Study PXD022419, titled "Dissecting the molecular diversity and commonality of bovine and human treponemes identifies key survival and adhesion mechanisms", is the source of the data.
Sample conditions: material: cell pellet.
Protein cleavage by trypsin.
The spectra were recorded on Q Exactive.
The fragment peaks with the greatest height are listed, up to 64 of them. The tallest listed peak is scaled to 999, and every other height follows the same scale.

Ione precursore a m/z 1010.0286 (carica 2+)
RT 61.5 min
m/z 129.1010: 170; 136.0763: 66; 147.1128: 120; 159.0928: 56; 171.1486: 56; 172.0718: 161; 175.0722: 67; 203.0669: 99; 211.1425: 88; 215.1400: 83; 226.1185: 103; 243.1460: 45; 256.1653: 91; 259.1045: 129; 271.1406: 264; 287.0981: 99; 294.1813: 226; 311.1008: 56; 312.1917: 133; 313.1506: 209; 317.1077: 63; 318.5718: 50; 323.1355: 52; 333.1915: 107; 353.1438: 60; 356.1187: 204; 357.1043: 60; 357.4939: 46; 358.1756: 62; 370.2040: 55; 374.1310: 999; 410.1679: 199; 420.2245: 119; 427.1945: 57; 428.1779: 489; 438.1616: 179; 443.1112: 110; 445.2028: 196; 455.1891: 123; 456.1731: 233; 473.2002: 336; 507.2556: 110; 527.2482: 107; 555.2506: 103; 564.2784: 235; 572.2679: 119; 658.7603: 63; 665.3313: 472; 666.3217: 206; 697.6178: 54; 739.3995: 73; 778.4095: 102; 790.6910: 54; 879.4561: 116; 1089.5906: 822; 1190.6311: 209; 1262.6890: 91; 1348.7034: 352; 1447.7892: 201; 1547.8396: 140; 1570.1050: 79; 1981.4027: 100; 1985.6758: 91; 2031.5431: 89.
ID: DSNGVVVSATPITITGSSWK
Match probability: 99%
Not ruled out: none found
PTMs: none
Precursor mass error: +5.3 ppm
Intensity explained: 68%
Bonds covered: 16 of 19
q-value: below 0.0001
Precursor neutral mass: 2018.043 Da
Ion assignments:
- 129.1010: y(1)-H2O
- 147.1128: y(1)
- 159.0928: imm W
- 172.0718: internal NG
- 175.0722: a(2)
- 203.0669: b(2)
- 211.1425: internal PI
- 215.1400: internal IT
- 256.1653: internal GVV
- 259.1045: internal SNG
- 271.1406: internal NGV
- 294.1813: internal TPI-H2O
- 312.1917: internal TPI
- 317.1077: b(3)
- 333.1915: y(2)
- 356.1187: b(4)-H2O
- 357.1043: b(4)-NH3
- 374.1310: b(4)
- 420.2245: y(3)
- 445.2028: a(5)
- 455.1891: b(5)-H2O
- 456.1731: b(5)-NH3
- 473.2002: b(5)
- 507.2556: y(4)
- 564.2784: y(5)
- 572.2679: b(6)
- 665.3313: y(6)
- 778.4095: y(7)
- 879.4561: y(8)
- 1089.5906: y(10)
- 1190.6311: y(11)
- 1348.7034: y(13)
- 1447.7892: y(14)